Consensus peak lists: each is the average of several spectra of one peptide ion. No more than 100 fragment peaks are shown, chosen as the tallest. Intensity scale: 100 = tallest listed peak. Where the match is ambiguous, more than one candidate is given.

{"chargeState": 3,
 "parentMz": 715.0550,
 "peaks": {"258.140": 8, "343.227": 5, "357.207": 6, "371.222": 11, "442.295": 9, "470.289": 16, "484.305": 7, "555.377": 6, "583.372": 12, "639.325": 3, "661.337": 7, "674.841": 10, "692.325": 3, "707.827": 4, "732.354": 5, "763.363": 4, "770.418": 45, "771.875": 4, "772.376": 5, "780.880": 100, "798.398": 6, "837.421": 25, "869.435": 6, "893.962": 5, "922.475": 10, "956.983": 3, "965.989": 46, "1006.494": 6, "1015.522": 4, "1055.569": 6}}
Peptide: LVSGLIPDAGTIHAHGQETVK (confidence 0.99)
Calculated monoisotopic mass: 2142.1433 Da | Bond coverage: 13 of 20
Annotated peaks: 661.34 y_6; 798.40 y_7; 869.44 y_8; 1006.49 y_9; 639.33 y_12 2+; 674.84 y_13 2+; 732.35 y_14 2+; 780.88 y_15 2+; 837.42 y_16 2+; 893.96 y_17 2+; 922.48 y_18 2+; 965.99 y_19 2+; 1015.52 y_20 2+; 357.21 b_4; 470.29 b_5; 583.37 b_6; 771.88 y_15-H2O 2+; 956.98 y_19-H2O 2+; 442.30 a_5; 555.38 a_6; 258.14 int SGL; 371.22 int SGLI; 772.38 y_15-H2O 2+ isotope

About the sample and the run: The material is from Zea mays. Fragmentation: CID.